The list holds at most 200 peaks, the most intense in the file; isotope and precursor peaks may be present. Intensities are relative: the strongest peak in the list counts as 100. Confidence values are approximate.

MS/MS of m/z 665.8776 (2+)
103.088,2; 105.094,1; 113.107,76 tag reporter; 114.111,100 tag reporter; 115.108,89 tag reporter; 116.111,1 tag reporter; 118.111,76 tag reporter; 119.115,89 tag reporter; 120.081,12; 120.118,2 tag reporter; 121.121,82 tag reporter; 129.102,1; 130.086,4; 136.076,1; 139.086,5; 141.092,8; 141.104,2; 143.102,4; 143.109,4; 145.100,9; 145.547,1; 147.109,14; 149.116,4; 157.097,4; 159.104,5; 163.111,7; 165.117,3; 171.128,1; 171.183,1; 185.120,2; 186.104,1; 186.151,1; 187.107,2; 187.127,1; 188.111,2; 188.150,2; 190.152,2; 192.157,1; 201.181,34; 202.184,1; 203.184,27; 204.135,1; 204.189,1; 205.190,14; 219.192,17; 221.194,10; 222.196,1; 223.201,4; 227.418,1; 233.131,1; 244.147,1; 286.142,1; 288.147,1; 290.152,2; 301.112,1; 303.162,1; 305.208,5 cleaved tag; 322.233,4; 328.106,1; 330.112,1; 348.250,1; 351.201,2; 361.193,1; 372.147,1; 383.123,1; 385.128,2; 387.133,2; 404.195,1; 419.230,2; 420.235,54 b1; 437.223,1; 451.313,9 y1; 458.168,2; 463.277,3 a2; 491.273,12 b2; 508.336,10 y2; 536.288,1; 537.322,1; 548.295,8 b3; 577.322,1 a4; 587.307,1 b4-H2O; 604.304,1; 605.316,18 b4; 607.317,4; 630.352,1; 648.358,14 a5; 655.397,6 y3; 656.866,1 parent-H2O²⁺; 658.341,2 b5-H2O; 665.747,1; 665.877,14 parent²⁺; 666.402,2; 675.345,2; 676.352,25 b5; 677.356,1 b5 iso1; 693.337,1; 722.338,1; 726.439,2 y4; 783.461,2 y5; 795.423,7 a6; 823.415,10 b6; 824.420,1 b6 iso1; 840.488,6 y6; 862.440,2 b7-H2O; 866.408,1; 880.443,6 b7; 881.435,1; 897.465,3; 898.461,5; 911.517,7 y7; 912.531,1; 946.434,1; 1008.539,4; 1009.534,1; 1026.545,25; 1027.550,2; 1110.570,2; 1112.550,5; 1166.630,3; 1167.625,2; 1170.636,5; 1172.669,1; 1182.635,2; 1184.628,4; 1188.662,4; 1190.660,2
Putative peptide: [iTRAQ8plex]-DAGGAFGK[iTRAQ8plex]
Certainty: firm
Chemical formula: C45[13C]14H95N15[15N]2O17
Calculated monoisotopic mass: 1329.7502 Da
Mass error: -7.2 ppm
Share of listed intensity explained: 69%
Bonds covered: 7 of 7
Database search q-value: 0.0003

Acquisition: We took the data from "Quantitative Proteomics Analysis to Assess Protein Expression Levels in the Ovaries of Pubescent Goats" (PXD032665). The sample was sourced from Capra hircus. Conditions of this sample: strain: Anhui white goat; material: ovary; itraq mix: prepubertal and pubertal ovaries. Digest: trypsin. Tandem mass spectra were obtained on Q Exactive HF.